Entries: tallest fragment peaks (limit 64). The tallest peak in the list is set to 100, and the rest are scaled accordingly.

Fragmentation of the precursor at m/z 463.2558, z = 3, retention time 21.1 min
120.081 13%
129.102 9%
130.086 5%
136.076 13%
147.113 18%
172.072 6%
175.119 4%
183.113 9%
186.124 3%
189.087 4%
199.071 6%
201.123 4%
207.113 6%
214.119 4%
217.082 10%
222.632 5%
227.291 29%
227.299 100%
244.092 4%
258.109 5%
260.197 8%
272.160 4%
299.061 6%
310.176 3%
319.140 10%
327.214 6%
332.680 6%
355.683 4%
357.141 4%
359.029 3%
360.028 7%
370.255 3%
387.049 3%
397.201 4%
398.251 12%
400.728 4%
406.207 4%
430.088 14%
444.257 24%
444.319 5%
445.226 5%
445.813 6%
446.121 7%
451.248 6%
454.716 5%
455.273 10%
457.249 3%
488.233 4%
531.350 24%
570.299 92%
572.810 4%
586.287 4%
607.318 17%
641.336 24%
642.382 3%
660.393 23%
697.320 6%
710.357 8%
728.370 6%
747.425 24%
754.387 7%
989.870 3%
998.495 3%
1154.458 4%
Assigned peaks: 147.113 = y1, 260.197 = y2, 444.319 = y4, 531.350 = y5, 660.393 = y6, 747.425 = y7, 327.214 = b3, 398.251 = b4, 455.273 = b5, 570.299 = b6, 641.336 = b7, 728.370 = b8, 129.102 = y1-H2O, 130.086 = y1-NH3, 642.382 = y6-H2O, 400.728 = y8-H2O^2, 710.357 = b8-H2O, 355.683 = b8-H2O^2, 370.255 = a4, 457.249 = prec-H2O^3, 189.087 = internal-SE-CO, 199.071 = internal-SE-H2O, 217.082 = internal-SE, 244.092 = internal-AGD, 272.160 = internal-SAL
Match: RAVAGDASESALLK 0.99
Modified residues: none
Bonds covered: 10 of 13
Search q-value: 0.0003
Protein match: Sodium/potassium-transporting ATPase subunit alpha-1 (ATP1A1, P05023)
Order taken from the database: R1-V3, A11-L12

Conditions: The biological material was derived from Homo sapiens. Proteins were proteolysed with trypsin. Mass spectrometer Orbitrap Exploris 480, fragmentation HCD.